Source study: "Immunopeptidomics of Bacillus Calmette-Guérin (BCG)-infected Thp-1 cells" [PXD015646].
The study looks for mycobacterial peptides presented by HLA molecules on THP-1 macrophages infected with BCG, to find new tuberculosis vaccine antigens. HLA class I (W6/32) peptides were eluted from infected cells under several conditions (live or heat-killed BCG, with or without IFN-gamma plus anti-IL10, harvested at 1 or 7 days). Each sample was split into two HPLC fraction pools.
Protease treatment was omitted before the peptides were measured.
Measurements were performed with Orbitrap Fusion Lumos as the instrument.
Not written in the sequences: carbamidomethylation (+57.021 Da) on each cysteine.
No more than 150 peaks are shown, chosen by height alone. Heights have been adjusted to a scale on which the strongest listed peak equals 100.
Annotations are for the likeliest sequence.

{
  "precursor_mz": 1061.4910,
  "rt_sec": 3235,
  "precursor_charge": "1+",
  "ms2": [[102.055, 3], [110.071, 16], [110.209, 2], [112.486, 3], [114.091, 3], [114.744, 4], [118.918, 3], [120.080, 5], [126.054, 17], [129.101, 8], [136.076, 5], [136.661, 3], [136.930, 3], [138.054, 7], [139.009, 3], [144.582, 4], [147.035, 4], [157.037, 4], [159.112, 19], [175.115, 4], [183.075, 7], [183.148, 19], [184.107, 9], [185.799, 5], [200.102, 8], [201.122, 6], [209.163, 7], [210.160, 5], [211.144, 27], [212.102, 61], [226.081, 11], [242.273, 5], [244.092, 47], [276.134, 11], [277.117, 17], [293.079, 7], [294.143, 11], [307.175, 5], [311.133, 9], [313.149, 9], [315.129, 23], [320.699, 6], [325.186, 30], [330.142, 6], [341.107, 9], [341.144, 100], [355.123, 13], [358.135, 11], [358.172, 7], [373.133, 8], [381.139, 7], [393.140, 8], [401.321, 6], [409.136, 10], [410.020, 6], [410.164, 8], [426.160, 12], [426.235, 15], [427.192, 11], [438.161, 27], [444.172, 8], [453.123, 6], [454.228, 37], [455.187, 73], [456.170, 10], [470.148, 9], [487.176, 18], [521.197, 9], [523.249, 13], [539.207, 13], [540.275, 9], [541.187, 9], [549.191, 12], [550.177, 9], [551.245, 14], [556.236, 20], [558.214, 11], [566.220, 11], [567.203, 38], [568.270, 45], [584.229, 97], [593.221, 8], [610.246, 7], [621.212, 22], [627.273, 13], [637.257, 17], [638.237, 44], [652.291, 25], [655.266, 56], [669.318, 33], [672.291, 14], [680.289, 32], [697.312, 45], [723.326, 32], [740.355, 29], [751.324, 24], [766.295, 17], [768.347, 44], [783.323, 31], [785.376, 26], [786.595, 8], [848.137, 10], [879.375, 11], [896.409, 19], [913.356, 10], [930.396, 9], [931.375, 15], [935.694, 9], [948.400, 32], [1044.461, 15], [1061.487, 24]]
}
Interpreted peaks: 294.143: y2 | 948.400: y8 | 211.144: b2 | 325.186: b3 | 454.228: b4 | 568.270: b5 | 697.312: b6 | 768.347: b7 | 896.409: b8 | 276.134: y2-H2O | 930.396: y8-H2O | 931.375: y8-NH3 | 551.245: b5-NH3 | 680.289: b6-NH3 | 751.324: b7-NH3 | 879.375: b8-NH3 | 183.148: a2 | 426.235: a4 | 540.275: a5 | 669.318: a6 | 740.355: a7 | 1044.461: precursor-NH3 | 1061.487: precursor | 315.129: int NEA | 341.144: int PNE | 355.123: int ENE-H2O | 358.135: int NEN | 373.133: int ENE | 444.172: int ENEA | 455.187: int PNEN | 487.176: int NENE | 584.229: int PNENE | 655.266: int PNENEA | 102.055: immonium E | 120.080: immonium F
Putative IDs: {"IPNENEAQF": 0.99}
Explained intensity: 51%
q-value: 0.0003
Source protein: AP-1 complex subunit beta-1 (AP1B1, Q10567)
Order not fixed by the main ion series: none